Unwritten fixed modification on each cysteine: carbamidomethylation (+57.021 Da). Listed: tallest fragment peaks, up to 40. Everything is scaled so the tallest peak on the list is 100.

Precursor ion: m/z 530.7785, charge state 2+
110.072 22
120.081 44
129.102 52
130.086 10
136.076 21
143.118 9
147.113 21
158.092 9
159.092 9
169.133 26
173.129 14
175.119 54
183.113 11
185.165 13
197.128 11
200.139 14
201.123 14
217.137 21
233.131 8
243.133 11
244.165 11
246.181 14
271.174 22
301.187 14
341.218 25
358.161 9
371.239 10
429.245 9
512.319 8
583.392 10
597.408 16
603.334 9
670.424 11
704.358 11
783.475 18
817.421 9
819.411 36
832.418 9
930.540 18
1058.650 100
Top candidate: AGISELEDVK (85%)
Modified residues: none
Theoretical neutral mass: 1059.5448 Da
Precursor mass error: -2.2 ppm
Matched intensity: 19%
Cleavage: one end was not made by the enzyme
Order not shown by the fragments: A1-I3, S4-E5, L6-D8
Fragment ions: {"y1": 147.113, "y2": 246.181, "y5": 603.334, "y7": 819.411, "y1-H2O": 129.102, "y1-NH3": 130.086}

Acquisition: Organisms in this study: Spodoptera frugiperda and Trichoplusia ni. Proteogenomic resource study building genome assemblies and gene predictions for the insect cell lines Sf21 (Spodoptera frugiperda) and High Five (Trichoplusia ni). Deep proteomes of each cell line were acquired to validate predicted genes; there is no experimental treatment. enzyme=trypsin. Where isotope peaks gave a fragment's charge, it was converted to its singly charged m/z.